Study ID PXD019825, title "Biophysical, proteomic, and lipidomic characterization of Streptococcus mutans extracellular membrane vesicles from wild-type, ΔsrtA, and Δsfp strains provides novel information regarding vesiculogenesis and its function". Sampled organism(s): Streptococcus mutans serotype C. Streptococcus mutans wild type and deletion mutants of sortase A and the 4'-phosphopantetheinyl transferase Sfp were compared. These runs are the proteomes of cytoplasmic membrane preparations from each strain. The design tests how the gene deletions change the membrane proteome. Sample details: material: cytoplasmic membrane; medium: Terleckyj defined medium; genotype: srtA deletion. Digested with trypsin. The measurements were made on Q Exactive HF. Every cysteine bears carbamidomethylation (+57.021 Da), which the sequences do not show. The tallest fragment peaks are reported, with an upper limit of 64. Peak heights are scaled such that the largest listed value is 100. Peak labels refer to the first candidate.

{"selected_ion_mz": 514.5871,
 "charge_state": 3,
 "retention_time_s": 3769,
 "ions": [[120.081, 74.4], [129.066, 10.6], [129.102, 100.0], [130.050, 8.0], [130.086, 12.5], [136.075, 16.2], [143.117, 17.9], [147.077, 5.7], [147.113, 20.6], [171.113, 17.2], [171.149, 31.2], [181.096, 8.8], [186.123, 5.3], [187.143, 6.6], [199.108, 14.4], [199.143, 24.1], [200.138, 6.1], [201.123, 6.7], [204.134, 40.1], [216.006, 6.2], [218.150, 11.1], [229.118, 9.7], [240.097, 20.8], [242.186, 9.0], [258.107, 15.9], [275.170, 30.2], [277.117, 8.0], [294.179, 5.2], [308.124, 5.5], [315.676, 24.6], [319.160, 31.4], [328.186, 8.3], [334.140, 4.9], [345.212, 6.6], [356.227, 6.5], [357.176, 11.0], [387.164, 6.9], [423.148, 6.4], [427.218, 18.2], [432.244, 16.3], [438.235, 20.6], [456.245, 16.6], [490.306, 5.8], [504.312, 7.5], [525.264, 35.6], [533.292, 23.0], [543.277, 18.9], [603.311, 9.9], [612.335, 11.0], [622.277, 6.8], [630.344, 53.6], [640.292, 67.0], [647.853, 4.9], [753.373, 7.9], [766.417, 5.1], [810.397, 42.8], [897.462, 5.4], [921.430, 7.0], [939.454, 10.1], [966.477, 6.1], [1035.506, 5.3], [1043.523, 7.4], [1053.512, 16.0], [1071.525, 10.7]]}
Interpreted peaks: 147.113 [y1], 218.150 [y2], 275.170 [y3], 438.235 [y4], 525.264 [y5], 640.292 [y6], 753.373 [y7], 810.397 [y8], 199.143 [b2], 328.186 [b3], 456.245 [b4], 603.311 [b5], 129.102 [y1-H2O], 130.086 [y1-NH3], 200.138 [y2-H2O], 201.123 [y2-NH3], 622.277 [y6-H2O], 921.430 [y9-H2O], 171.149 [a2], 129.066 [internal-GA], 143.117 [internal-GL-CO], 171.113 [internal-GL], 229.118 [internal-VE], 240.097 [internal-EQ-H2O], 258.107 [internal-EQ], 277.117 [internal-FE], 308.124 [internal-SYG], 334.140 [internal-FEG], 357.176 [internal-VEQ], 423.148 [internal-DSYG], 120.081 [imm(F)], 136.075 [imm(Y)]
Candidate sequences:
1) VVEQFEGLDSYGAK (secure)
Modifications: none; Elemental formula: C69H104N16O24; Mass error: -1.0 ppm; Intensity explained: 62%; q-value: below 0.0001; Observed mass: 1540.739 Da
Likely interfering peptide: IKNIDRPGLMSSLPTIDGK, 4+, precursor 514.54. Ions: 204.134 [y2], 242.186 [b2], 319.160 [y3], 356.227 [b3], 432.244 [y4], 533.292 [y5], 630.344 [y6]